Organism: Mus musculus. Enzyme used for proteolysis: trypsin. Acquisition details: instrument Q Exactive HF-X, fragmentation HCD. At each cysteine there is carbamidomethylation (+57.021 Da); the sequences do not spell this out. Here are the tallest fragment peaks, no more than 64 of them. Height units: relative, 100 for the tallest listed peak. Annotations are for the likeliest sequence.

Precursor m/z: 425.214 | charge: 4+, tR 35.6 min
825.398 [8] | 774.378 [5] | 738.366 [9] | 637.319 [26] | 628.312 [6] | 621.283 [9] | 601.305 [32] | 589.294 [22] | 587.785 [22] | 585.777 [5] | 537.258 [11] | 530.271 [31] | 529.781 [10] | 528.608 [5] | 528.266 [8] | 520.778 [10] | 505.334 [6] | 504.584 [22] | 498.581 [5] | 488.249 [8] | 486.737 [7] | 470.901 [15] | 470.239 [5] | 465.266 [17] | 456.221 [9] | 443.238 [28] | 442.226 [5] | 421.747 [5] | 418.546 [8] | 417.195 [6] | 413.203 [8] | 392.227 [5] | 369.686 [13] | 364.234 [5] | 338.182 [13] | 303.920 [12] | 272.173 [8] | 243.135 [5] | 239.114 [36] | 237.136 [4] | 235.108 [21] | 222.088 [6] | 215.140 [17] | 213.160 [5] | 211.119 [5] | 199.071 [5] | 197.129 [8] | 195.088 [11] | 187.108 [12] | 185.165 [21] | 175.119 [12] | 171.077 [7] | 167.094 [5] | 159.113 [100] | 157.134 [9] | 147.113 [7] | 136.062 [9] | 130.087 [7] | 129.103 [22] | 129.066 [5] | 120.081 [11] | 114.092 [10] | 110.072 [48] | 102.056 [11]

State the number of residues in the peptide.
Its length is 16 residues.

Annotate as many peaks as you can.
H immonium = 110.072, F immonium = 120.081, a2 = 159.113, y1 = 175.119, b2 = 187.108, internal-TH-CO = 211.119, internal-FS = 235.108, internal-HV = 237.136, internal-TH = 239.114, internal-VTH = 338.182, y7^2 = 369.686, y8^2 = 413.203, y4 = 443.238, y13^3 = 470.901, y9^2 = 486.737, y14^3 = 504.584, y5 = 530.271, y10^2 = 537.258, y11^2 = 587.785, y6 = 601.305, b12^2 = 628.312, y12^2 = 637.319, y7 = 738.366, y8 = 825.398

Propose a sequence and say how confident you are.
SVTHVTTFSHASPGNR (prob. 0.99)

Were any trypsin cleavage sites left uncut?
Count: 0.

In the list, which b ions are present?
b2 and b12.

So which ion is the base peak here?
The peak at m/z 159.113 is a2: the first 2 residues (SV), charge 1+, minus CO.